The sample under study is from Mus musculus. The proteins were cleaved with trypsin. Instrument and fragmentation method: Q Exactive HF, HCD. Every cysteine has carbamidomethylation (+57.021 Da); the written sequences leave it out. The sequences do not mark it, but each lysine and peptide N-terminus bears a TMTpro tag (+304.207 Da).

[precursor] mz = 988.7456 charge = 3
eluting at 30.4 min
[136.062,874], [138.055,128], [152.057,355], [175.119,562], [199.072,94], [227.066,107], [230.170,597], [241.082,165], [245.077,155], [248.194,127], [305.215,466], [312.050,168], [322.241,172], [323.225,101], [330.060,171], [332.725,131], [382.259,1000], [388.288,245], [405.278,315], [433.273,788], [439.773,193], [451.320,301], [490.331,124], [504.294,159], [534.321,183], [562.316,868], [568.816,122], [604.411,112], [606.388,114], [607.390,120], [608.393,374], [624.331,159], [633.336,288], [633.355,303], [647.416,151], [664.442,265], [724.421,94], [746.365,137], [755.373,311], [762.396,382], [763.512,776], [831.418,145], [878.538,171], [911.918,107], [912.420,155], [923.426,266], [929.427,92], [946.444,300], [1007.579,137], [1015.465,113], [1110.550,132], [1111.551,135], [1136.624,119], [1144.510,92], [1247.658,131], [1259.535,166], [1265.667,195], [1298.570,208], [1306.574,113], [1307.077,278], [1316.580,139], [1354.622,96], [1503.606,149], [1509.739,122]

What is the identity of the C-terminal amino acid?
Arginine, R.

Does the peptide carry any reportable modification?
Yes. Mods: phosphorylation on S5 and phosphorylation on S7.

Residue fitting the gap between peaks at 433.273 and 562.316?
Gap: 129.043 | Match: glutamate (E) | Residue mass: 129.043

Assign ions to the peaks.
{"175.119": "y1", "227.066": "internal ED-H2O", "245.077": "internal ED", "305.215": "tag ion", "332.725": "y3^2", "382.259": "y4^2", "405.278": "a1", "433.273": "b1", "439.773": "y5^2", "490.331": "internal GK", "504.294": "y6^2", "534.321": "a2", "562.316": "b2", "568.816": "y7^2", "624.331": "y8-H2O^2", "633.336": "y8^2", "633.355": "b3", "647.416": "y3-NH3", "664.442": "y3", "746.365": "y10-H2O^2", "755.373": "y10^2", "762.396": "b4", "763.512": "y4", "831.418": "b5-H3PO4", "878.538": "y5", "911.918": "y13-H3PO4^2", "912.420": "y13-H3PO4^2 13C", "946.444": "b6-H3PO4", "1007.579": "y6", "1136.624": "y7", "1247.658": "y8-H2O", "1265.667": "y8", "1509.739": "y10"}

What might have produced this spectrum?
QEAES[Phospho]DS[Phospho]EDEDEEEDVGKR
Confidence in the match: near certain, 99%

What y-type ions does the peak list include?
y1, y3, y4, y5, y6, y7, y8 and y10.

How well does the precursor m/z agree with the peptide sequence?
With a calculated m/z of 988.7437, the error comes to +2.0 ppm.

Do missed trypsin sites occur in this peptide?
1 left uncut: after K18.

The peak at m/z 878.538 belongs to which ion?
The peak at m/z 878.538 is assigned to y5, which represents the last 5 residues (DVGKR), charge 1+.